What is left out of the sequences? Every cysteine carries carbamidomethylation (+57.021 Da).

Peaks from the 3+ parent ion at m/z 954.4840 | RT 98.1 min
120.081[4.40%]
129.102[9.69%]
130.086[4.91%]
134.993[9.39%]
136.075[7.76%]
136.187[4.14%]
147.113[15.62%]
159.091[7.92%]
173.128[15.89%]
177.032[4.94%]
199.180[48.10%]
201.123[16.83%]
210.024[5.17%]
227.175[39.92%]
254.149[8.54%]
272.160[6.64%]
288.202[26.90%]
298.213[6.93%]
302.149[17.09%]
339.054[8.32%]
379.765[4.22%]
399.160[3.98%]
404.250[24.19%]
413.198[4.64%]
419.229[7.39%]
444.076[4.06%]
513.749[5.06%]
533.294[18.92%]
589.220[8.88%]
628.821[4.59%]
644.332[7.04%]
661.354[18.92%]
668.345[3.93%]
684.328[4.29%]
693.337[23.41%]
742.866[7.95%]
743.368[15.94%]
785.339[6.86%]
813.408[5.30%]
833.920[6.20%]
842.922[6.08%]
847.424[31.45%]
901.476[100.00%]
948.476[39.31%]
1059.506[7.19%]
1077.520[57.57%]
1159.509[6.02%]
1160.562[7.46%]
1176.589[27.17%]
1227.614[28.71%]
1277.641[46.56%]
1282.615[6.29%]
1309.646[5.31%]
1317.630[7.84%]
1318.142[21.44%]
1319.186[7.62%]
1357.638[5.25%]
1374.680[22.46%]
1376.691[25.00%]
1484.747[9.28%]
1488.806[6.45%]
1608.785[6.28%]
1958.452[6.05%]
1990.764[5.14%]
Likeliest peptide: LLADQGQSWKEEVVTVETWQEGSLK picked at isotope +1 - 0.90
Elemental formula: C127H198N32O43; Calculated mass: 2859.4291 Da; Cleavages seen: 16 of 24; Species: Homo sapiens; Measured neutral mass: 2860.430 Da (M+1 peak)
Ion assignments: 1077.520 [y9], 199.180 [a2], 1277.641 [y11], 227.175 [b2], 948.476 [y8], 847.424 [y7], 1176.589 [y10], 1376.691 [y12], 404.250 [y4], 693.337 [b12(2+)], 1318.142 [y23(2+) isotope], 533.294 [y5], 661.354 [y6], 201.123 [int(VT)], 743.368 [b13(2+) isotope], 173.128 [int(VT-CO)], 147.113 [y1], 129.102 [y1-H2O], 1484.747 [b13], 742.866 [b13(2+)], 159.091 [imm(W)], 1317.630 [y23(2+)], 1160.562 [y20(2+)], 1059.506 [y9-H2O], 644.332 [y6-NH3], 298.213 [b3], 833.920 [b15-H2O(2+)], 842.922 [b15(2+)], 813.408 [b8], 130.086 [y1-NH3], 628.821 [b11(2+)], 684.328 [b12-H2O(2+)]

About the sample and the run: The sample material stems from Homo sapiens. Spectra were acquired by HCD fragmentation.